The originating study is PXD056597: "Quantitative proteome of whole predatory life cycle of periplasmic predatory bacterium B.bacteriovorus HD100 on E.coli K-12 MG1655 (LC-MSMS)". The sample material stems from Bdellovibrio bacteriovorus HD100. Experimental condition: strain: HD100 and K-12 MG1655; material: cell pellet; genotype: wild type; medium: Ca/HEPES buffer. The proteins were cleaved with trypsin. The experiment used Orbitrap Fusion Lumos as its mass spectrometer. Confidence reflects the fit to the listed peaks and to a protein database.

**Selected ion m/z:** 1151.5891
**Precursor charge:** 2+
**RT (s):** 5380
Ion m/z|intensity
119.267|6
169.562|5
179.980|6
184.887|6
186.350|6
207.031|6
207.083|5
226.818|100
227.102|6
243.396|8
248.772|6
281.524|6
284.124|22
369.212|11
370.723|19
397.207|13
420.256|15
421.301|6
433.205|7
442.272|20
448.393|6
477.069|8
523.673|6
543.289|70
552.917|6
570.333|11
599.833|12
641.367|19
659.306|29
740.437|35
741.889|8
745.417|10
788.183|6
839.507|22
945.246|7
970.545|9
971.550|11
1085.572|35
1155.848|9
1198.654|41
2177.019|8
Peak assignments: b_1 +[+304.2071]-H (442.272) | b_2 +Q (570.333) | b_3 +A (641.367) | b_4 +V (740.437) | b_5 +V (839.507) | b_6 +M (970.545) | b_7 +D (1085.572) | b_8 +L (1198.654) | int(PEG) (284.124) | int(LPEG) (397.207) | int(GLFD) (433.205) | int(PEGLFD) (659.306) | b_6 M+1 (971.550)
Likeliest peptide: [+304.2071]-HQAVVMDLPEGLFDIENA - tentative, 45%; or [+304.2071]-HQAVVMDLPEGLFDLENA - tentative, 45%
Mass alone cannot separate the I and L versions.
Neutral mass: 2301.164 Da